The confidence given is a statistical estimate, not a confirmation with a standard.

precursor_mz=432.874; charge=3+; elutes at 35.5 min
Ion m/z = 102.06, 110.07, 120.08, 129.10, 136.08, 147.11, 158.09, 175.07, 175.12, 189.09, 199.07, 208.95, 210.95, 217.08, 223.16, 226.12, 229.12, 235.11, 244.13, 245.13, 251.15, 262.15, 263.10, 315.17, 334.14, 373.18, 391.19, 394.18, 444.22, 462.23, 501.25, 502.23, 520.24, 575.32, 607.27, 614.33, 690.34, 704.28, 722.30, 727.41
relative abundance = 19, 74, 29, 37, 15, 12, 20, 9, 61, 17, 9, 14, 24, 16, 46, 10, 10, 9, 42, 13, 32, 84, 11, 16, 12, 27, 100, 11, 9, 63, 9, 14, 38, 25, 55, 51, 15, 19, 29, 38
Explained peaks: 175.12 = y1 +R; 262.15 = y2 +S; 520.24 = y4 +EE; 607.27 = y5 +S; 722.30 = y6 +D; 244.13 = b2 +KD; 391.19 = b3 +F; 462.23 = b4 +A; 575.32 = b5 +L; 690.34 = b6 +D; 158.09 = y1-NH3; 245.13 = y2-NH3; 502.23 = y4-H2O; 704.28 = y6-H2O; 226.12 = b2-H2O; 373.18 = b3-H2O; 444.22 = b4-H2O; 189.09 = internal SE-CO; 199.07 = internal SE-H2O; 217.08 = internal SE; 235.11 = internal DF-CO; 263.10 = internal DF; 334.14 = internal DFA; 102.06 = imm. E; 120.08 = imm. F
Peptide call: KDFALDSEESR [very high]
Matched intensity: 65% | Bond coverage: 8 of 10 | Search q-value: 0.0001 | Protein: CCR4-NOT transcription complex subunit 1 (Cnot1, Q6ZQ08) | Protein positions: 1425-1435 | Taxon: Mus musculus | Precursor neutral mass: 1295.600 Da

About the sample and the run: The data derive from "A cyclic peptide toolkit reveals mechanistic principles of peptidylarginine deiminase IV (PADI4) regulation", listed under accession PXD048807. The biological source of the sample is Mus musculus. Sample conditions: strain: E14 mouse embryonic stem cells; material: cell lysate; genotype: stable expression of human PADI4; extract: cyclic peptide pull-down. Enzyme used for proteolysis: trypsin. For these measurements the instrument was Q Exactive and fragmentation was done by HCD.